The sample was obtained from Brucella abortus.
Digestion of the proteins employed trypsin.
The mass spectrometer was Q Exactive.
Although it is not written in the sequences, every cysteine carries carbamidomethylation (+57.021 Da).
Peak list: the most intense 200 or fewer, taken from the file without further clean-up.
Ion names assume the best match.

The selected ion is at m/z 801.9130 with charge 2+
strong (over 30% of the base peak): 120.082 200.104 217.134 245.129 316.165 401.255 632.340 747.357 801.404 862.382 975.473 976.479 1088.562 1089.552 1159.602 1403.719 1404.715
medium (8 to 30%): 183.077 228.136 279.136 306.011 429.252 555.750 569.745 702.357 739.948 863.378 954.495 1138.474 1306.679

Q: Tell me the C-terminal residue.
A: Arginine, R.

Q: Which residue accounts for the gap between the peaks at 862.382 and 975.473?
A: Gap: 113.091 | Match: leucine or isoleucine (L/I) | Residue mass: 113.084

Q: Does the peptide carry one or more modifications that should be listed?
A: No, none to report.

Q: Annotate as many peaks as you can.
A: imm(F) (120.082); b2-NH3 (183.077); b2 (200.104); internal PF-CO (217.134); internal PF (245.129); internal PFA (316.165); internal PFAI (429.252); y6 (632.340); y13^2 (702.357); y7 (747.357); y8 (862.382); y8 13C (863.378); y9 (975.473); y9 13C (976.479); y10 (1088.562); y11 (1159.602); y12 (1306.679); y13 (1403.719); y13 13C (1404.715)

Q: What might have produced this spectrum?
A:
  AQPFAIIDDGTIEGR: firm, 99%